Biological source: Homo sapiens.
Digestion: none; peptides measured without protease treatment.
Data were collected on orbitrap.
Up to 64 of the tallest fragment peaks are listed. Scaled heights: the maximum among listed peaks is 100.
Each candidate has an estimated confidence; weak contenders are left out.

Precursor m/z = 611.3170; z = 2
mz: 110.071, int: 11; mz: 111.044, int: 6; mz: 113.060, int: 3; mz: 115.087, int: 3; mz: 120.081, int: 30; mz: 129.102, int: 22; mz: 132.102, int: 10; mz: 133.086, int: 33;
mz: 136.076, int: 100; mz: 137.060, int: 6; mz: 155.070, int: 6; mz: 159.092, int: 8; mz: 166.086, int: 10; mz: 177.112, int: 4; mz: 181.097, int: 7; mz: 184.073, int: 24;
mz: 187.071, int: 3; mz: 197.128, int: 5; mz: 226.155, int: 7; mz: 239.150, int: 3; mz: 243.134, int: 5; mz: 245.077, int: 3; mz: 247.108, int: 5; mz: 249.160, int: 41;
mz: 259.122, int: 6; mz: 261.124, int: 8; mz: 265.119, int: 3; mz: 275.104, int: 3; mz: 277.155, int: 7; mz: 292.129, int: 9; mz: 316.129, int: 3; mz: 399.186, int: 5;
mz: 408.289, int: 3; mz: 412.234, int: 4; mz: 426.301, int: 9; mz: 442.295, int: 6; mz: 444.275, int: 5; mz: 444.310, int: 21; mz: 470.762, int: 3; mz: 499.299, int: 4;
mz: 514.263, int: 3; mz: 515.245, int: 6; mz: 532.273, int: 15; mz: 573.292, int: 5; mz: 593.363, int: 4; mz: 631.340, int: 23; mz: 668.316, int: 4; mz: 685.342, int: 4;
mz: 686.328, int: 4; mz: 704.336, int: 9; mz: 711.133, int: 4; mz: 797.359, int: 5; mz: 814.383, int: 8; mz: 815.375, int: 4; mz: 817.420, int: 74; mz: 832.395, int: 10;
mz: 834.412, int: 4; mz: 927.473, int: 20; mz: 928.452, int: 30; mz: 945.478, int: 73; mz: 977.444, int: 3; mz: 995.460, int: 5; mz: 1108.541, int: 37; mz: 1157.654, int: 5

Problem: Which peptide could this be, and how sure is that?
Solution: IYQWVRDEL
Conf.: 0.99

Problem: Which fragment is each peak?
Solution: 132.102 y1, 532.273 y4, 631.340 y5, 817.420 y6, 945.478 y7, 1108.541 y8, 277.155 b2, 243.134 y2-H2O, 514.263 y4-H2O, 515.245 y4-NH3, 927.473 y7-H2O, 928.452 y7-NH3, 249.160 a2, 245.077 internal DE, 292.129 internal YQ, 136.076 immonium Y, 159.092 immonium W

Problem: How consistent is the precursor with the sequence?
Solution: The calculated value is m/z 611.3168, and the resulting error is +0.4 ppm.